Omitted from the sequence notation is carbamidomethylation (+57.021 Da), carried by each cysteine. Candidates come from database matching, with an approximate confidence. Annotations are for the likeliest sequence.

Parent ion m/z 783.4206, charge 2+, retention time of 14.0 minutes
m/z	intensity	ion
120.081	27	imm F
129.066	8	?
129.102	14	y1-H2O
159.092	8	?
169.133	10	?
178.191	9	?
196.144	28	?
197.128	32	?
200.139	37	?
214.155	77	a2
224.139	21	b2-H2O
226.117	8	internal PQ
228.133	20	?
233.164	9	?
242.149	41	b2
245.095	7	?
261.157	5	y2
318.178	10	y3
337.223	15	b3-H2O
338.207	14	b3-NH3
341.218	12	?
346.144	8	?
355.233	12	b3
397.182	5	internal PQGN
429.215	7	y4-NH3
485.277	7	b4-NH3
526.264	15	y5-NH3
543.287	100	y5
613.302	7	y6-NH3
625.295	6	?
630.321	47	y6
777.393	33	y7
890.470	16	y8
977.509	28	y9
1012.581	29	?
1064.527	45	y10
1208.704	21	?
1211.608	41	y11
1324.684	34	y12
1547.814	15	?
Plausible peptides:
  QIIFSSLFSPQGNK, 0.99
Modified residues: none | Formula: C72H112N18O21 | Error: +1.1 ppm | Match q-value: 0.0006 | Measured neutral mass: 1564.827 Da | Order taken from the database: Q1-I2, P10-Q11, N13-K14

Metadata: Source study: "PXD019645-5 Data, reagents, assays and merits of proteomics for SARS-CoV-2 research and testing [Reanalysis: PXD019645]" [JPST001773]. Enzymatic digestion was performed using trypsin. Instrument for these spectra: Orbitrap Fusion Lumos.